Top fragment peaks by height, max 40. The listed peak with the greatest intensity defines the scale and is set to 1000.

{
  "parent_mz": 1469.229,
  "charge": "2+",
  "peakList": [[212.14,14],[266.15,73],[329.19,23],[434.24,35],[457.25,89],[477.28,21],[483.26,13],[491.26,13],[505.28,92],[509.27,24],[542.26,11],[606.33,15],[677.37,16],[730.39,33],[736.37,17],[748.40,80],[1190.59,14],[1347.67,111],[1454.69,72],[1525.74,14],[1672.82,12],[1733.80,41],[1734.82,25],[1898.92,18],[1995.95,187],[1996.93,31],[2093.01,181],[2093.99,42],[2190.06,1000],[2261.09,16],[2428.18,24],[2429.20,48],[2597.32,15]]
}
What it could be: {"AATPPAPAAPPPPEFAPTAGQAGASAADGAPGR": "90%"}
Modified residues: none
Calculated monoisotopic mass: 2936.4417 Da
Cleavages seen: 13 of 32
Species: Streptomyces rimosus
Residues whose order the peaks leave open: A1-T3, P4-A6, P13-E14, P17-D28, G29-A30, P31-R33
Peak assignments:
| m/z | ion |
|---|---|
| 329.19 | y3 +PGR |
| 457.25 | y5 +GA |
| 1454.69 | y17 |
| 1525.74 | y18 +A |
| 1672.82 | y19 +F |
| 1898.92 | y21 +PE |
| 1995.95 | y22 +P |
| 2093.01 | y23 +P |
| 2190.06 | y24 +P |
| 2261.09 | y25 +A |
| 2429.20 | y27 +PA |
| 1347.67 | y30²⁺ +PPA |
| 509.27 | b6 |
| 606.33 | b7 +P |
| 677.37 | b8 +A |
| 748.40 | b9 +A |
| 491.26 | b6-H2O |
| 730.39 | b9-H2O |
| 266.15 | internal-PPA |
| 434.24 | internal-PPAPA |
| 505.28 | internal-PPAPAA |
| 542.26 | internal-PPEFA |

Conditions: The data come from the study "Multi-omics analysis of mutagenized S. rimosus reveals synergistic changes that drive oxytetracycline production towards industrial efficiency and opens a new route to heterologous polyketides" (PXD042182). Biological source: Streptomyces rimosus subsp. rimosus. The sample: material: cells. Protease: trypsin. The instrument in this experiment was Q Exactive HF. These are deconvoluted peaks, so an ion of higher charge, the precursor included, can appear at its 1+ m/z.